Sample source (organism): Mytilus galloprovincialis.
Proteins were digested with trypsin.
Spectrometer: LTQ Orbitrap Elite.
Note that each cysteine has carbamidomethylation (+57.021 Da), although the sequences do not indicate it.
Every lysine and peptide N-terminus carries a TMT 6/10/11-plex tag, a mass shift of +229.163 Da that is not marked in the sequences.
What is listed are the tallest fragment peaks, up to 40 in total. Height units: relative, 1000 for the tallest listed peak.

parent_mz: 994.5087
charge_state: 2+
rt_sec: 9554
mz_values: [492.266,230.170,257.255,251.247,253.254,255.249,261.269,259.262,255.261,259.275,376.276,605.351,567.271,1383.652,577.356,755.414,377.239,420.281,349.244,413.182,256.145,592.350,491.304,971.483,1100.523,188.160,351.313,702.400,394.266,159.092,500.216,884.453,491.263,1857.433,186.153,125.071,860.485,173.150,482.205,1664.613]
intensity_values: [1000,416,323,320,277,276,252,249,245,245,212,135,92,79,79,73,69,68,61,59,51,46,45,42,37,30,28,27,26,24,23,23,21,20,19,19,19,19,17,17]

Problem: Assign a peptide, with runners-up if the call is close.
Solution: FDIPWESEYTDK, probability 99%

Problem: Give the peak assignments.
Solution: 492.266 (b2) | 230.170 (whole tag) | 376.276 (y1) | 605.351 (b3) | 1383.652 (y9) | 577.356 (a3) | 755.414 (y4) | 377.239 (b1) | 349.244 (a1) | 413.182 (internal-PWE) | 592.350 (y3) | 491.304 (y2) | 971.483 (y6) | 1100.523 (y7) | 702.400 (b4) | 159.092 (imm. W) | 500.216 (internal-PWES) | 884.453 (y5)

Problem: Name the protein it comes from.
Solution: Uncharacterized protein (MGAL_10B076943, A0A8B6DNQ8), residues 797 to 808.

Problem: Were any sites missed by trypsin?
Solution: No site was missed.

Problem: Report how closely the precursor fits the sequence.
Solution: The theoretical m/z is 994.5063, which gives an error of +2.4 ppm.